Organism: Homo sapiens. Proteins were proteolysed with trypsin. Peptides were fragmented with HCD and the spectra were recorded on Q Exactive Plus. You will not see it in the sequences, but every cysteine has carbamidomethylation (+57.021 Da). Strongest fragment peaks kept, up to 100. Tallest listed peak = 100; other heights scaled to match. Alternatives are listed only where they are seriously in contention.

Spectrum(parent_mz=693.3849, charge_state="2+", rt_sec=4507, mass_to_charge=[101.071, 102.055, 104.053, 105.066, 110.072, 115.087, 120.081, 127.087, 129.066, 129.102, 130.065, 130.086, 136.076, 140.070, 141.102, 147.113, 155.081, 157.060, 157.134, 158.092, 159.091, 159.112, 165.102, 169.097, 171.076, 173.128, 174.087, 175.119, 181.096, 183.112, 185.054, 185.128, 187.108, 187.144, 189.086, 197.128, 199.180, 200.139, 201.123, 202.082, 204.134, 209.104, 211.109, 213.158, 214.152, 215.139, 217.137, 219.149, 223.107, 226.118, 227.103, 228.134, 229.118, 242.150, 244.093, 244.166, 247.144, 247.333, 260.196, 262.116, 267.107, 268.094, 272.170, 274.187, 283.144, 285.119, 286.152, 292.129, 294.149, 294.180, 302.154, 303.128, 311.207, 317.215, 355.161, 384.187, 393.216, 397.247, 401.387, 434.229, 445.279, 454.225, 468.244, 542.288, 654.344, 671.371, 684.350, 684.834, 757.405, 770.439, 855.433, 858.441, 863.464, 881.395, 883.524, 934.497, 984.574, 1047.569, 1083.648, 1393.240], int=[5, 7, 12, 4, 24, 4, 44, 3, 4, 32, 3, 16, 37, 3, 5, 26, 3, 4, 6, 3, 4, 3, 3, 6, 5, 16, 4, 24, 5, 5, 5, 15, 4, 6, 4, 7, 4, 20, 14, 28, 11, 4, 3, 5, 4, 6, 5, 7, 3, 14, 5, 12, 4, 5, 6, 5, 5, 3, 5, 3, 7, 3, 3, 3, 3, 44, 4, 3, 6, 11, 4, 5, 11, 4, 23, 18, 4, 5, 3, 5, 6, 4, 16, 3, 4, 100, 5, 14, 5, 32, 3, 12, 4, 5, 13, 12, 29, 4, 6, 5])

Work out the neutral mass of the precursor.
Taking the proton mass 1.00728 off the m/z and then multiplying by 2 gives 1384.755 Da.

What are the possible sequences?
#1 NSTVTLVPEQIGK (confident)

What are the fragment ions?
- immonium Q, 101.071
- immonium E, 102.055
- y1-H2O, 129.102
- y1-NH3, 130.086
- y1, 147.113
- a2, 174.087
- b2-NH3, 185.054
- y2-NH3, 187.108
- b2, 202.082
- y2, 204.134
- b3-H2O, 285.119
- b3, 303.128
- y3, 317.215
- int(PEQ), 355.161
- b4-H2O, 384.187
- y4, 445.279
- int(PEQI), 468.244
- y6-NH3, 654.344
- y6, 671.371
- y7, 770.439
- y8, 883.524
- y9, 984.574
- y10, 1083.648

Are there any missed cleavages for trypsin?
No site was missed.

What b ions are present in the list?
b2 and b3.

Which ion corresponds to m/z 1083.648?
The signal at m/z 1083.648 corresponds to y10, namely the last 10 residues (VTLVPEQIGK), charge 1+.